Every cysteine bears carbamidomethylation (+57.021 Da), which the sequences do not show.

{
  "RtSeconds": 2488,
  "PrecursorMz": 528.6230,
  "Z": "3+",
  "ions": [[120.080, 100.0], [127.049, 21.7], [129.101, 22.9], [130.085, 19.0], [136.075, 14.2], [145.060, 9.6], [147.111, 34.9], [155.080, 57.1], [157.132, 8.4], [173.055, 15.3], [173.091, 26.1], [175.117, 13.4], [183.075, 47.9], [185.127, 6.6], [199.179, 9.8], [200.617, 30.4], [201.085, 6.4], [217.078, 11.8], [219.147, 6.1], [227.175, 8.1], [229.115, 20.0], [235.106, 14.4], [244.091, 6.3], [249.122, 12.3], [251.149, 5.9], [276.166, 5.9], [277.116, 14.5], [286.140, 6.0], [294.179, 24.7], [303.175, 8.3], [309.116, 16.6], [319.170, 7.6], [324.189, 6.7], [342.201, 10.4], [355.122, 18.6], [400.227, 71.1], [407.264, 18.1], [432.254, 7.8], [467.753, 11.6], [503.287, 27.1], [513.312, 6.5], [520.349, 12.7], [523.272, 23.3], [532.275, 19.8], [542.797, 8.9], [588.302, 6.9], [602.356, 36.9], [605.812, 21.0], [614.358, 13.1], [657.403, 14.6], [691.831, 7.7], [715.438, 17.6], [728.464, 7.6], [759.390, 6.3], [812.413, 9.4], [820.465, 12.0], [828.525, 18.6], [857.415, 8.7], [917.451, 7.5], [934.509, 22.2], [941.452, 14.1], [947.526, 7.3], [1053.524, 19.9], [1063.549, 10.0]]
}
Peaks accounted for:
Imm-Y	136.075
a2	145.060
b2	173.055
y1	175.117
y4^2+	200.617
b3	286.140
y3	303.175
b6^2+	319.170
y4	400.227
y5	513.312
y10^2+	542.797
y6	614.358
b8	857.415
y9	947.526
b10-H2O	1053.524
Proposed peptides:
* DGLTIHGYLTLPAGR, firm
Molecular formula: C71H114N20O21 | Calculated mass: 1582.8467 Da | Mass error: +0.3 ppm | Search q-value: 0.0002 | Measured neutral mass: 1582.847 Da

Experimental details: Digestion was done with trypsin. Data were collected with HCD fragmentation on Orbitrap Exploris 480.